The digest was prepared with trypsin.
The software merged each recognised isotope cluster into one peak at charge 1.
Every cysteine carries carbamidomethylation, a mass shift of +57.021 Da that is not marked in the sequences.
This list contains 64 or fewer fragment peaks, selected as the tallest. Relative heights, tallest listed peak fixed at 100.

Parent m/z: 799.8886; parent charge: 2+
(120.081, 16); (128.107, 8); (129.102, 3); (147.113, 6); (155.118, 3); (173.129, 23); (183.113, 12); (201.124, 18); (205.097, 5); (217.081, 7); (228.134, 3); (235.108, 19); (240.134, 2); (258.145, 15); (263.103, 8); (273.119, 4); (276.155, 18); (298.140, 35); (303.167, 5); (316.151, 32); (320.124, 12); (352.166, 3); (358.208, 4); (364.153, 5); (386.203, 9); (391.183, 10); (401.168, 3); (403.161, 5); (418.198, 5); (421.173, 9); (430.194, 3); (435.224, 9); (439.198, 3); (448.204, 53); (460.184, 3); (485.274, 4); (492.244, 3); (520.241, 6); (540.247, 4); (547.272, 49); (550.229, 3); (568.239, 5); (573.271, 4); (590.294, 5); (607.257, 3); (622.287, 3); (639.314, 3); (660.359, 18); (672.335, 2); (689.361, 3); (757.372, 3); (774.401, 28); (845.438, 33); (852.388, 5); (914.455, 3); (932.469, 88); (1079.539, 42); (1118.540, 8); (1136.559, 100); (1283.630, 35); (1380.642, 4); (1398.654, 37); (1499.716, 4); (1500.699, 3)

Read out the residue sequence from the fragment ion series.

Charge 2+ and m/z 799.8886 put the neutral mass of the precursor at 1597.763 Da.

In the y series, reading runs from the C-terminus and begins at water plus a proton (19.018):
y1 147.113: +128.095 = K
y2 276.155: +129.042 = E
y3 391.183: +115.028 = D
y4 448.204: +57.021 = G
y5 547.272: +99.068 = V
y6 660.359: +113.087 = L/I
y7 774.401: +114.042 = N
y8 845.438: +71.037 = A
y9 932.469: +87.031 = S
y10 1079.539: +147.070 = F
y11 1136.559: +57.020 = G
y12 1283.630: +147.071 = F
y13 1398.654: +115.024 = D
y14 1499.716: +101.062 = T
What remains between the final y ion and the whole peptide (MH+)? 99.05 = V

For the b series, read from the N-terminus and start from a proton (1.007):
b2 201.124: +200.117 = a gap that could be L/I + S, or T + V
b3 316.151: +115.027 = D
b5 520.241: +204.090 = a gap that could be F + G

Sequence matched: VTDFGFSANIVGDEK (theoretical mass 1597.762 Da). These steps cannot tell L from I.

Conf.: secure, 99%
Peak identities:
- y11+, 1136.56
- y9+, 932.47
- y4+, 448.20
- y5+, 547.27
- y10+, 1079.54
- y13+, 1398.65
- b3-H2O+, 298.14
- y12+, 1283.63
- y8+, 845.44
- b3+, 316.15
- y7+, 774.40
- a2+, 173.13
- internal FS, 235.11
- y2+, 276.16
- b2+, 201.12
- y6+, 660.36
- imm(F), 120.08
- y2-H2O+, 258.15
- internal DFG, 320.12
- b2-H2O+, 183.11
- y3+, 391.18
- internal TDFG, 421.17
- internal SANI, 386.20
- y11-H2O+, 1118.54
- internal DF, 263.10
- internal TD, 217.08
- b5+, 520.24
- y1+, 147.11
- internal FG, 205.10
- internal TDF, 364.15
- y14+, 1499.72
- internal SAN, 273.12
- y13-H2O+, 1380.64
- internal NI, 228.13
- y7-NH3+, 757.37
- y9-H2O+, 914.46
- y1-H2O+, 129.10
- internal FGF, 352.17
- internal FGFS, 439.20
- a5+, 492.24
- internal VGDE, 401.17
- y4-H2O+, 430.19